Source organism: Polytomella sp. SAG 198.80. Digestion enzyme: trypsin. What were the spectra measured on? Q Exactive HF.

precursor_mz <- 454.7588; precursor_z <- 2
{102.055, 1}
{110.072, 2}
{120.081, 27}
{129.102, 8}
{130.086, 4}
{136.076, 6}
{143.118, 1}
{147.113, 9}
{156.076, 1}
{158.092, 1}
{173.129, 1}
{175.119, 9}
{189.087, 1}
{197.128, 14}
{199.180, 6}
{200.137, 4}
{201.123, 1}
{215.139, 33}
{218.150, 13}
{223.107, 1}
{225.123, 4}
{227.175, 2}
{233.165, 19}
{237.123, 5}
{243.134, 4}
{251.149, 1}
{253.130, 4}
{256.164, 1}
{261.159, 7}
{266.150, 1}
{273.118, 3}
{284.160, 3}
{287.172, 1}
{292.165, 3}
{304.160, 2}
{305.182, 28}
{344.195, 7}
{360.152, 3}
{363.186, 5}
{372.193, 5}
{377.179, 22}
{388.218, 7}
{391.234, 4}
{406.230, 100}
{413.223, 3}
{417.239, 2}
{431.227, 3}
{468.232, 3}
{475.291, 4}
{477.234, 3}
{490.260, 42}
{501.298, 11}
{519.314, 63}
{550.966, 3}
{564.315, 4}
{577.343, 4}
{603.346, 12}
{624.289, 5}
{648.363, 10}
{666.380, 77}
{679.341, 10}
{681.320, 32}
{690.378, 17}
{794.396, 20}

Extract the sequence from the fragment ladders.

Converting the precursor at m/z 454.7588 (2+) to neutral mass gives 907.503 Da.

Stepping through the y ions from the C-terminus, beginning from water plus a proton (19.018):
y1 147.113: +128.095 = K
y2 218.150: +71.037 = A
y3 305.182: +87.032 = S
y4 406.230: +101.048 = T
y5 519.314: +113.084 = L/I
y6 666.380: +147.066 = F
Delta (MH+ - last y): 242.13 = possibly E + L/I, or K + N

The steps fix [242.13 Da]FLTSAK, where a mass stands for residues that they leave open. L is written for L/I.

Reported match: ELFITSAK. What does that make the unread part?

Gap 242.13 -> EL (242.127)
Calculated mass 907.501 Da; observed 907.503 Da.

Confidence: 99%
Peak assignments:
102.055  a1
120.081  immonium F
129.102  y1-H2O
130.086  y1-NH3
147.113  y1
189.087  TS internal
200.137  y2-H2O
201.123  y2-NH3
215.139  a2
218.150  y2
225.123  b2-H2O
233.165  LF-CO internal
243.134  b2
261.159  LF internal
287.172  y3-H2O
305.182  y3
372.193  b3-H2O
388.218  y4-H2O
406.230  y4
475.291  LFIT internal
501.298  y5-H2O
519.314  y5
666.380  y6